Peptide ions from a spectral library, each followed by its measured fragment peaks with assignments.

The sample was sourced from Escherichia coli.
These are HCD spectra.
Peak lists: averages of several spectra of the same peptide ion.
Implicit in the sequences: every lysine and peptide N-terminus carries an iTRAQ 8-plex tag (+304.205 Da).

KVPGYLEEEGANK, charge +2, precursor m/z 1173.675
130.410;2.8
139.088;17.9
141.094;10.3
141.104;10.0
143.101;23.2
143.111;6.1
145.101;23.0
145.111;18.2
147.110;18.7
149.118;18.0
157.099;6.1
161.112;4.8
163.113;5.2
165.119;2.6
166.103;3.5
201.185;48.4
203.184;17.0
205.192;18.2
219.195;31.1
221.196;12.5
223.202;15.3
304.230;2.9
305.211;31.8 "whole tag"
388.287;10.0
451.318;29.4 "y1"
515.308;3.2
519.329;14.4
565.365;15.2 "y2"
618.397;14.3 "y3-H2O"
636.410;6.2
693.419;18.5 "y4"
709.517;8.6 "a1"
736.511;9.4
737.512;100.0 "b1"
808.589;15.2 "a2"
822.459;6.2 "y5"
835.576;4.9
836.581;65.5 "b2"
1063.563;4.9
1065.087;9.8
1080.547;5.0 "y7"
1206.572;4.4
1510.778;46.6 "y11"
1512.749;6.8
1609.842;14.3 "y12"
2025.085;5.8
2042.160;27.0
ID confidence: confident

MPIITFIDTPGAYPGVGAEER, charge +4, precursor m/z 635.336
101.072;8.8
102.056;14.6 "immonium E"
103.055;8.2
104.054;9.8 "immonium M"
110.073;25.9
127.088;15.2
129.067;6.8
129.104;6.5
130.067;6.1
136.077;85.7 "immonium Y"
139.088;10.4
141.094;6.8
141.104;9.8
143.102;12.2
145.101;16.5
145.111;7.5
147.110;13.2
149.118;8.2
153.111;7.3
155.083;64.5
157.098;6.6
158.093;6.9 "y1-NH3"
159.093;21.3
163.099;7.0
163.113;6.1
166.103;52.8
169.135;15.5
172.109;3.7
175.121;29.9 "y1"
180.119;12.6
183.114;3.2
183.151;20.5
197.130;15.7
198.126;5.1
199.110;4.1
201.185;26.7
203.185;6.3
205.192;7.9
211.146;8.3
215.140;4.6
216.100;8.4
217.084;7.4
219.195;29.6
221.130;14.7
221.196;8.2
223.202;11.5
226.121;44.4 "internal PGA"
226.157;6.1
229.120;9.7
233.132;4.5
233.167;6.3
249.126;9.2
254.152;6.3 "internal PGV"
255.149;3.1
259.095;73.6
261.102;20.0
267.157;11.6
304.164;21.4 "y2"
305.212;22.8 "whole tag"
323.223;18.0
330.168;4.0 "internal IDT"
361.190;15.1
389.183;8.0 "internal PGAY"
407.267;5.7
407.711;16.6 "y8 2+"
408.259;9.1 "a1"
420.239;5.6
421.761;11.0
430.766;6.4
435.253;6.4
436.254;100.0 "b1"
438.250;4.5
440.280;6.3
451.319;33.9
495.300;3.3
502.189;10.5
533.320;9.9
542.785;4.6
561.268;35.9 "y5"
566.347;8.9
583.346;7.7
618.399;7.6 "a3"
646.394;41.8 "b3"
648.389;4.8
654.397;5.5
660.336;10.1 "y6"
675.883;8.9
676.388;9.7
714.381;6.9
717.359;29.9 "y7"
759.480;13.1 "b4"
789.446;15.3
797.390;5.1 "y8-NH3"
814.412;74.0 "y8"
842.520;13.6 "b5-H2O"
860.524;7.5 "b5"
977.474;5.9 "y9"
989.560;6.7
1007.588;6.1 "b6"
1202.586;10.6 "y12"
ID confidence: confident

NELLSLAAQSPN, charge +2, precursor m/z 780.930
101.072;11.3 "immonium Q"
102.056;10.9 "immonium E"
104.054;9.7
110.072;31.0
129.103;2.8
130.066;3.5
133.062;14.2 "y1"
136.077;15.7
139.087;10.4
141.094;6.6
141.103;8.4
143.083;2.5
143.101;13.0
143.111;3.7
145.101;15.3
145.111;7.2
147.110;12.8
149.117;7.7
157.098;16.0
158.082;4.1
159.093;8.1
159.105;5.9
160.089;11.5
161.112;9.1
162.095;4.9
163.100;10.7
163.112;7.7
165.119;7.7
166.103;19.8
169.135;3.0
171.077;3.3
171.114;2.7
175.120;19.4
183.114;6.2
183.150;3.2
185.095;11.5
187.091;2.6
197.130;3.4
198.089;3.2
199.073;4.1
200.104;3.8
201.125;4.9
201.184;37.1
203.185;8.8
205.191;11.0
213.088;17.1 "y2-NH3"
216.099;3.4
219.195;30.6
221.196;7.7
223.202;8.6
226.120;3.5
229.120;2.5
230.115;100.0 "y2"
233.132;2.9
249.054;2.6
259.094;13.9
261.102;3.4
261.128;22.3
270.110;2.9
290.183;9.5
299.137;3.2 "y3-H2O"
305.211;13.4 "whole tag"
312.158;4.5
317.147;22.3 "y3"
323.222;18.1
331.195;2.8
332.230;2.6
361.191;15.7
387.737;2.9
404.280;7.3
418.298;6.3
419.254;16.7 "b1"
420.242;4.7
422.250;5.7
431.252;3.4
434.254;6.2
440.281;6.6
441.202;11.6
451.319;15.9
477.262;7.6
478.789;5.0
520.304;4.1 "a2"
548.299;15.9 "b2"
549.295;3.0 "b2 M+1"
582.356;2.9
633.389;3.8 "a3"
661.385;24.0 "b3"
668.391;5.4
746.467;3.1 "a4"
774.468;17.7 "b4"
843.490;16.1 "b5-H2O"
861.500;16.5 "b5"
956.574;8.0 "b6-H2O"
974.585;9.2 "b6"
1045.623;16.5 "b7"
1116.659;7.4 "b8"
1157.589;4.6
1244.713;4.6 "b9"
1256.666;8.2
1257.677;11.3
ID confidence: confident

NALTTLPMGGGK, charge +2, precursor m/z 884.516
110.072;4.2
139.087;16.6
141.094;16.4
141.104;16.6
143.100;25.3
143.110;21.7
145.101;41.4
145.111;20.5
147.109;24.2
149.118;23.7
157.098;13.6
158.081;3.6
159.105;12.8
160.089;5.2
161.112;5.9
162.096;6.1
163.099;26.6
163.112;16.4
165.119;13.2
166.103;27.6
175.120;13.6
187.127;3.4
188.112;4.7
201.184;100.0
203.185;30.9
205.192;34.1
219.195;77.8
221.197;12.7
223.202;24.6
233.035;3.1
259.095;11.7
305.213;35.2 "whole tag"
323.220;12.6
362.232;5.7
375.238;3.3
388.247;3.5
399.680;3.1
404.200;4.5
406.259;3.3
419.255;64.2 "b1"
433.254;3.8
434.255;37.3
451.320;29.3 "y1"
462.299;14.6 "a2"
490.292;57.4 "b2"
507.313;3.8
508.336;17.3 "y2"
535.304;6.2
538.353;11.5
546.275;4.4
563.304;22.6
565.362;5.4 "y3"
575.382;12.7 "a3"
603.379;44.4 "b3"
604.372;12.8 "y4-H2O"
617.364;16.1
622.382;15.5 "y4"
632.299;6.9
651.435;11.9
660.401;3.7
676.385;12.3
686.408;12.8 "b4-H2O"
704.431;22.2 "b4"
743.448;4.3
753.429;5.4 "y5"
761.447;3.9
762.446;4.0
769.443;5.1
787.472;26.9 "b5-H2O"
788.464;3.9 "b5-H2O M+1"
789.453;3.5
805.474;35.9 "b5"
850.479;78.7 "y6"
857.492;3.6
876.466;14.3
877.440;3.6
890.570;4.6 "a6"
900.552;22.1 "b6-H2O"
918.560;28.4 "b6"
963.555;12.0 "y7"
1006.501;14.2
1064.602;6.5 "y8"
1094.648;4.3
1119.568;6.5
1165.658;11.1 "y9"
1232.668;5.2
1245.626;3.5
1278.734;5.1 "y10"
1318.690;4.5
1349.750;4.6
1445.757;4.1
1447.769;5.1
1462.741;13.3
1463.823;29.1
1465.812;39.4
1550.811;4.2
1551.822;6.1
1623.888;5.3
1626.864;5.0
1627.897;5.0
ID confidence: confident

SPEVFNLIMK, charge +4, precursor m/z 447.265
101.072;5.8
102.056;24.2 "immonium E"
103.055;4.7
104.054;32.2 "immonium M"
110.072;7.6
129.068;7.3
129.103;7.5
130.067;7.0
130.087;4.9
136.077;18.2
139.088;17.0
141.094;7.6
141.104;8.5
143.101;29.2
145.101;19.5
145.111;17.2
147.110;20.1
149.118;8.2
153.109;78.1
153.613;8.1
157.098;7.4
158.083;6.2
160.089;5.5
161.113;4.3
162.095;26.1
163.112;7.5
165.119;9.5
166.103;36.7
167.057;19.5
169.135;4.6
170.101;4.3
171.115;7.3
179.661;4.2
199.109;6.5
201.125;5.4
201.185;71.1
202.184;6.4
203.185;17.8
205.192;19.9
215.122;17.2
219.195;50.5
220.196;5.0
221.197;8.9
223.202;16.6
225.045;8.0
227.104;22.5
233.133;6.6
234.125;5.4
245.134;5.4
258.109;4.8
262.121;44.4
305.211;23.9 "whole tag"
323.221;5.6
326.173;9.2 "internal PEV"
333.052;5.1
352.100;4.6
359.033;19.4
360.033;20.2
361.030;66.8
361.191;7.5 "internal VFN"
362.028;15.8
362.235;6.2
366.184;6.5
374.235;53.0
381.164;5.9
386.188;6.8
392.245;60.9 "b1"
395.358;4.9
404.283;5.0
409.398;4.4
418.298;33.0
451.319;100.0 "y1"
461.304;6.2 "a2"
489.335;46.9
564.405;8.2
582.362;66.7 "y2"
587.285;5.9 "internal PEVFN"
588.404;9.5
618.344;53.9 "b3"
695.431;7.4 "y3"
702.447;7.8
717.412;47.8 "b4"
741.566;4.8
864.486;7.5 "b5"
1064.362;6.1
1420.934;7.2
1634.072;5.8
1832.099;5.3
ID confidence: confident

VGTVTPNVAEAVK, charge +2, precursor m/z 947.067
105.095;2.9
105.231;3.9
129.103;4.4
139.087;21.3
141.094;15.6
141.103;19.5
143.101;33.7
143.110;10.3
145.101;40.5
145.110;19.0
147.109;34.8
149.117;23.0
157.098;7.2
159.104;9.2
161.111;12.6
162.095;6.0
163.098;39.2
163.111;14.6
165.118;10.0
166.102;32.1
170.082;8.1
187.127;3.1
188.111;7.3
201.088;4.6
201.184;88.7
203.184;23.1
205.191;28.7
212.104;19.3
215.122;4.6
219.194;70.4
221.195;17.7
223.201;21.5
233.133;6.2
251.143;5.5
283.177;4.5
304.229;9.3
305.211;44.1 "whole tag"
311.172;14.4 "internal PNV"
323.222;10.8
350.213;2.5
362.232;14.2
376.285;13.8 "a1"
382.208;8.7 "internal PNVA"
403.280;4.6
404.280;100.0 "b1"
433.269;41.7
450.318;4.3
451.317;99.6 "y1"
461.301;23.9 "b2"
504.345;16.2
511.251;8.4 "internal PNVAE"
518.318;6.4
532.340;49.5
534.359;6.2 "a3"
536.821;14.5
544.340;12.0 "b3-H2O"
550.385;30.1 "y2"
562.351;32.7 "b3"
582.290;7.4 "internal PNVAEA"
586.246;4.6
621.422;23.8 "y3"
633.423;9.0 "a4"
643.409;9.9 "b4-H2O"
661.419;35.5 "b4"
718.444;9.5
744.454;17.9 "b5-H2O"
750.465;9.8 "y4"
761.472;3.2
762.467;58.1 "b5"
821.502;13.3 "y5"
827.466;5.9
938.058;7.8 "precursor-H2O 2+"
973.558;16.6 "b7"
1072.625;13.4 "b8"
1131.663;35.2 "y8"
1143.659;8.1 "b9"
1232.711;13.0 "y9"
1272.705;9.9 "b10"
1331.782;5.3 "y10"
1343.746;11.9 "b11"
1361.792;17.1
1442.809;10.9 "b12"
1489.846;19.1 "y12"
1588.924;45.9
1674.938;7.3
ID confidence: confident